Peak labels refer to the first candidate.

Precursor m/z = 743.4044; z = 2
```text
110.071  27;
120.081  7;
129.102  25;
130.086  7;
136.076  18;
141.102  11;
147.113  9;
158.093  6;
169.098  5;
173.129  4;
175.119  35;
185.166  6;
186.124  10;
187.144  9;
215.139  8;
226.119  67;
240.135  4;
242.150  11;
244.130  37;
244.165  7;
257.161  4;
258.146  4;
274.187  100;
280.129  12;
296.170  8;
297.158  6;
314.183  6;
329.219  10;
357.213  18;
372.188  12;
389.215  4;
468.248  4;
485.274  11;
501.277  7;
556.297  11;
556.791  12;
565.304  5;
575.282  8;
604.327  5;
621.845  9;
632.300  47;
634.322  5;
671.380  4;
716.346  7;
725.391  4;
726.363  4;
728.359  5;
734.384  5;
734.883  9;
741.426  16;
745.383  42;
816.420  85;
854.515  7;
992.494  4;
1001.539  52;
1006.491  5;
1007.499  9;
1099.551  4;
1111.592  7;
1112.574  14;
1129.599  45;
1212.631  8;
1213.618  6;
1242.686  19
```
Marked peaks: 158.09 y1-NH3+; 175.12 y1+; 226.12 b3-H2O+; 242.15 int IQ; 244.13 b3+; 257.16 y2-NH3+; 274.19 y2+; 314.18 int QK(cam); 329.22 a4+; 357.21 b4+; 372.19 y3-NH3+; 389.22 y3+; 468.25 b5-NH3+; 485.27 b5+; 501.28 y9++; 556.30 y10-H2O++; 556.79 y10-NH3++; 565.30 y10++; 575.28 y5+; 621.85 y11++; 632.30 y6+; 671.38 y12++; 728.36 y7-NH3+; 734.88 p-NH3++; 741.43 b7+; 745.38 y7+; 816.42 y8+; 854.52 b8+; 1001.54 y9+; 1111.59 y10-H2O+; 1112.57 y10-NH3+; 1129.60 y10+; 1212.63 b12+; 1242.69 y11+
Best hit: GSVIQK(cam)ALGGEDVR
Confidence in the match: strong, 90%
PTMs: carbamidomethylation on K6 | Calculated mass: 1484.7947 Da | Bond coverage: 11 of 13 | Protein match: Alpha-2-HS-glycoprotein (AHSG, P12763) | Position in protein: 232-245 | Neutral mass: 1484.794 Da | Order taken from the database: G1-S2, G10-E11

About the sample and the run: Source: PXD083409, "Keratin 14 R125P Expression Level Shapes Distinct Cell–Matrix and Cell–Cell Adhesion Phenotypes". The sample material stems from Homo sapiens. The proteins had been digested by trypsin. The instrument was Q Exactive HF.